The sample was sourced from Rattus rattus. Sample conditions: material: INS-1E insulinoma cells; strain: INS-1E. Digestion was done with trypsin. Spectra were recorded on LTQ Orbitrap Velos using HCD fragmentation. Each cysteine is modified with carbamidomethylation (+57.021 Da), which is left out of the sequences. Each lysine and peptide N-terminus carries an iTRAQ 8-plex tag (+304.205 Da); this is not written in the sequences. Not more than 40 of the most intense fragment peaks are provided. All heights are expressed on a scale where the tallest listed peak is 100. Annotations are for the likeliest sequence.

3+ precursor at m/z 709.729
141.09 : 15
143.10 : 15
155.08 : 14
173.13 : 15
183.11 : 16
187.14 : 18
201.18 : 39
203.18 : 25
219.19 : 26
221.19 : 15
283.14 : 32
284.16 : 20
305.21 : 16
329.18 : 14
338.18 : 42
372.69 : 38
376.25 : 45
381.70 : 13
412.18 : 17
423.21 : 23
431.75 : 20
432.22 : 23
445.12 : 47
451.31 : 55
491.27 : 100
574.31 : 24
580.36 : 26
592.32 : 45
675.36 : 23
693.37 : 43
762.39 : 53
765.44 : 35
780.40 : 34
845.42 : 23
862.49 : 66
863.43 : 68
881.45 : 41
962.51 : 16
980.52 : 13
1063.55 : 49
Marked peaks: 451.31: y1 +K, 580.36: y2 +E, 765.44: y4 +GQ, 862.49: y5 +P, 431.75: y5 2+, 376.25: b1 +A, 491.27: b2 +D, 592.32: b3 +T, 693.37: b4 +T, 780.40: b5 +S, 881.45: b6 +T, 980.52: b7 +V, 574.31: b3-H2O, 675.36: b4-H2O, 762.39: b5-H2O, 863.43: b6-H2O, 962.51: b7-H2O, 1063.55: b8-H2O, 155.08: int PG, 283.14: int PGQ, 412.18: int PGQE, 305.21: whole tag
Assignment: ADTTSTVTLAPGQEK (99%)
Modified residues: only the fixed ones; Theoretical neutral mass: 2126.1680 Da; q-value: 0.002; Precursor neutral mass: 2126.165 Da; Stretches of unproven order: T8-A10, G12-Q13